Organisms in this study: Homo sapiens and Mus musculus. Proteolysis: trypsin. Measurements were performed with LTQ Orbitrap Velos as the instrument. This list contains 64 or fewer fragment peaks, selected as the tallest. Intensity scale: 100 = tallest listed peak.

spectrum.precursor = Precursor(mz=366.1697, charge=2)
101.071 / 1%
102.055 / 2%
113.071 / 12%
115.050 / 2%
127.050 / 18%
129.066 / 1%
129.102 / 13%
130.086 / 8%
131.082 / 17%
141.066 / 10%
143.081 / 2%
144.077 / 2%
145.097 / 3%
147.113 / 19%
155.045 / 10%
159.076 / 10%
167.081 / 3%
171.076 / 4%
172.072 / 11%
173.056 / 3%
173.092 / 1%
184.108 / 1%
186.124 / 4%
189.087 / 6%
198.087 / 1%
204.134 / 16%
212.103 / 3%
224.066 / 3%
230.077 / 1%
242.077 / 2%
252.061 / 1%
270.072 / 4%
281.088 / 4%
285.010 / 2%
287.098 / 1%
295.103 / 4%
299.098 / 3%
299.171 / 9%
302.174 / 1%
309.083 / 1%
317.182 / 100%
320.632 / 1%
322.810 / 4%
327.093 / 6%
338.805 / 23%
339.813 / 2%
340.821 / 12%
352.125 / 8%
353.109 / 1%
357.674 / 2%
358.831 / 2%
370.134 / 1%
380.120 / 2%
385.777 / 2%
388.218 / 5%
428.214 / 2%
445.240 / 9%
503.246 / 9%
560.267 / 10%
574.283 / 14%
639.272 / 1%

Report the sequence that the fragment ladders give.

A neutral mass of 730.325 Da follows from the precursor at m/z 366.1697 with charge 2+.

Take water plus a proton (19.018) as the start and read the y series from the C-terminus:
y1 147.113: +128.095 = K
y2 204.134: +57.021 = G
y3 317.182: +113.048 = P(+15.99)
y4 388.218: +71.036 = A
y5 445.240: +57.022 = G
y6 560.267: +115.027 = D
From the final y ion to the full peptide (MH+): 171.07 = a gap (could be G + N, in either order)

Start at 1.007 (a proton) and follow the b series from the N-terminus:
b2 172.072: +171.065 = a gap (could be G + N, in either order)
b3 287.098: +115.026 = D

These steps get as far as [gap 171.065]DGAP[+15.9949]GK, leaving the gaps open.

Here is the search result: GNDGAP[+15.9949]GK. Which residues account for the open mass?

171.065 Da is GN, whose residues add up to 171.064.
The peptide's calculated mass is 730.325 Da.

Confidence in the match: strong, 90%
Fragment ions: 101.07 [GA-CO internal], 129.07 [GA internal], 129.10 [y1-H2O], 130.09 [y1-NH3], 143.08 [P[+15.9949]G-CO internal], 144.08 [a2], 147.11 [y1], 155.05 [b2-NH3], 171.08 [P[+15.9949]G internal], 172.07 [b2], 173.06 [DG internal], 186.12 [y2-H2O], 204.13 [y2], 230.08 [ND internal], 270.07 [b3-NH3], 287.10 [b3], 299.17 [y3-H2O], 317.18 [y3], 327.09 [b4-NH3], 388.22 [y4], 428.21 [y5-NH3], 445.24 [y5], 560.27 [y6]